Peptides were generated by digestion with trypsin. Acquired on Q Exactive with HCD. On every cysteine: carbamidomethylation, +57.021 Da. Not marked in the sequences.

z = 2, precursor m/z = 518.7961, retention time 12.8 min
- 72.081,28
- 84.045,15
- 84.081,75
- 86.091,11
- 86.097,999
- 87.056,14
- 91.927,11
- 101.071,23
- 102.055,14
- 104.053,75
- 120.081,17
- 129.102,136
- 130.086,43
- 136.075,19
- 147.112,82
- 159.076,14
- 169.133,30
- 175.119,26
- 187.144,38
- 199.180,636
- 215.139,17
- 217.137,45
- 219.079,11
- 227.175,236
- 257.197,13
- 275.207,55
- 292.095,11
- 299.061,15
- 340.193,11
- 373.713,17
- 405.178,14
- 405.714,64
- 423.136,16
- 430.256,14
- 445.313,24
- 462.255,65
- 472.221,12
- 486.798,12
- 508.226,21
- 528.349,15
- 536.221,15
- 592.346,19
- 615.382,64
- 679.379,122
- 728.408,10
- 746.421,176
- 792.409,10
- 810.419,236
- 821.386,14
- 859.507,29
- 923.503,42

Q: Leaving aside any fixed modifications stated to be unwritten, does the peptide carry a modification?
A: Yes, oxidation on M5.

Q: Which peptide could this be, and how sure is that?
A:
- LLMSM(+15.99)GLKK 0.99

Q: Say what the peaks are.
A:
84.081: immonium K-NH3
86.097: immonium L/I
104.053: immonium M
129.102: y1-H2O
130.086: y1-NH3
147.112: y1
199.180: a2
219.079: internal-MS
227.175: b2
257.197: y2-H2O
275.207: y2
292.095: internal-SM(+15.99)G
340.193: y6++
373.713: y7-CH4SO++
405.178: internal-SM(+15.99)GL
405.714: y7++
423.136: internal-MSM(+15.99)G
430.256: y8-CH4SO++
445.313: y4
462.255: y8++
486.798: precursor-CH4SO++
528.349: y5-CH4SO
592.346: y5
615.382: y6-CH4SO
679.379: y6
746.421: y7-CH4SO
792.409: y7-H2O
810.419: y7
859.507: y8-CH4SO
923.503: y8

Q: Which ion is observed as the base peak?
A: You are looking at immonium L/I at m/z 86.097, which corresponds to the immonium ion of leucine or isoleucine.